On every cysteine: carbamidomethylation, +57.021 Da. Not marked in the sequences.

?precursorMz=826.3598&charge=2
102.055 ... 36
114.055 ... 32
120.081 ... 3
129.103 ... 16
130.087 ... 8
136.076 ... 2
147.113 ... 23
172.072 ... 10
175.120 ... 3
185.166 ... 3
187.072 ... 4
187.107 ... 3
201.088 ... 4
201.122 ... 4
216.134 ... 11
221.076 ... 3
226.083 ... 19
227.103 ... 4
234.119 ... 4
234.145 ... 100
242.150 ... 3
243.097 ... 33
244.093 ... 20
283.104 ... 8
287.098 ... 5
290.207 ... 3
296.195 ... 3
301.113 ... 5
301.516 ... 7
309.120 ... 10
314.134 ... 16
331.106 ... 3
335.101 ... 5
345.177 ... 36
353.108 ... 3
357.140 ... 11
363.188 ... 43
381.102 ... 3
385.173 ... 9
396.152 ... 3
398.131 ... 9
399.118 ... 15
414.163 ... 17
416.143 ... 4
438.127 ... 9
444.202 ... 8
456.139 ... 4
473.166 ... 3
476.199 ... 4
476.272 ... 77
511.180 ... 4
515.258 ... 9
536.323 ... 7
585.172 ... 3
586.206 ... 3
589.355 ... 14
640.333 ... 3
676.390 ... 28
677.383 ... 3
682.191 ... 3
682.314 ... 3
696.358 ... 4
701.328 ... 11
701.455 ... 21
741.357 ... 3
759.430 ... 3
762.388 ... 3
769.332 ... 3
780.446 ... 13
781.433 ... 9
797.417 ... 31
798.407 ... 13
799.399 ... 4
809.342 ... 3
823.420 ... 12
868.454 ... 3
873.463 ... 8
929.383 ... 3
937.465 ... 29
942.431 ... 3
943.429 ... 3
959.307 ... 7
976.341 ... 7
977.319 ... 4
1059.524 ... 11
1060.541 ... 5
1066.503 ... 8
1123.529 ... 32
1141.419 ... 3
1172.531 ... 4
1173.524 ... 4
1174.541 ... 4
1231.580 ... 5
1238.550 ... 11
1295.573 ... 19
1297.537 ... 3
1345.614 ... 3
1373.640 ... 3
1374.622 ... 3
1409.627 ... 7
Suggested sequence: (+42.01)-AENGDGENM(+15.99)SILESK (very high, 99%)
Formula: C65H106N18O30S
Cleavages seen: 14 of 14
Observed mass: 1650.705 Da
Order taken from the database: none
Explained peaks:
102.06: imm. E
114.06: b1
129.10: y1-H2O
130.09: y1-NH3
147.11: y1
172.07: int. NG
187.07: int. GE
201.12: int. SI
216.13: y2-H2O
226.08: int. EN-H2O
234.15: y2
243.10: b2
244.09: int. EN
283.10: int. ENG-H2O
287.10: int. NGD
301.11: int. ENG
345.18: y3-H2O
357.14: b3
363.19: y3
396.15: b4-H2O
414.16: b4
416.14: int. ENGD
476.27: y4
511.18: b5-H2O
586.21: b6
589.36: y5
676.39: y6
759.43: y7-CH4SO
823.42: y7
873.46: y8-CH4SO
937.47: y8
959.31: b9-NH3
976.34: b9
1066.50: y9
1123.53: y10
1231.58: y12-CH4SO
1238.55: y11
1295.57: y12
1345.61: y13-CH4SO
1409.63: y13

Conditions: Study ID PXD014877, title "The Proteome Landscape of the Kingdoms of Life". Sample details: organism: Gallus gallus; fraction: high-pH fraction 7. The peptides come from proteins digested with trypsin. The measurements used Q Exactive as the mass spectrometer and HCD for fragmentation.